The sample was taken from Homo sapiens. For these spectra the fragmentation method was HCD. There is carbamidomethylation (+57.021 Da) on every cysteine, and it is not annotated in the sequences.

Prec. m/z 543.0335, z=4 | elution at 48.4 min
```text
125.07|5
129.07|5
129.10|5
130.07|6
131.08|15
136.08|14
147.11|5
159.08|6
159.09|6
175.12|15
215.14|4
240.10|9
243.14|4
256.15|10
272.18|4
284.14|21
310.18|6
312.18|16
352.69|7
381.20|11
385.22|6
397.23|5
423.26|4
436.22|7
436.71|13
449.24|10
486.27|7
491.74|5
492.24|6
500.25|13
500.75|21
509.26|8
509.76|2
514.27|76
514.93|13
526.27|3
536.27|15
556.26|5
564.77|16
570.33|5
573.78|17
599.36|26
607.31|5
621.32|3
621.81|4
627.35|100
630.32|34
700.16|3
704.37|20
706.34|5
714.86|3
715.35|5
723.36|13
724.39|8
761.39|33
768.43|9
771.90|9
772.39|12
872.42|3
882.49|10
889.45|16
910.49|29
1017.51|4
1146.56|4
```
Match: RDLELPWLEQQGPASHHR
Probability: 99%
Formula: C95H145N31O28
Mass error: +8.0 ppm
Share of listed intensity explained: 86%
Cleavages seen: 15 of 17
Protein's organism: Homo sapiens
Precursor neutral mass: 2168.105 Da
What each peak is:
y1 175.12
y2 312.18
y3 449.24
y4 536.27
y5 607.31
y6 704.37
y6(2+) 352.69
y7 761.39
y7(2+) 381.20
y8 889.45
y9 1017.51
y9(2+) 509.26
y10 1146.56
y10(2+) 573.78
y11(2+) 630.32
y12(2+) 723.36
y13(2+) 771.90
y13(3+) 514.93
b3 385.22
b4 514.27
b5 627.35
b7 910.49
y8-NH3 872.42
y8-H2O(2+) 436.22
y8-NH3(2+) 436.71
y9-H2O(2+) 500.25
y9-NH3(2+) 500.75
y10-H2O(2+) 564.77
y11-H2O(2+) 621.32
y11-NH3(2+) 621.81
b12-H2O(2+) 724.39
a4 486.27
a5 599.36
a7 882.49
AS-CO internal 131.08
AS internal 159.08
LE-CO internal 215.14
LE internal 243.14
PW-CO internal 256.15
PW internal 284.14
LPW internal 397.23
ELPW internal 526.27
imm W 159.09
y13(2+) iso1 772.39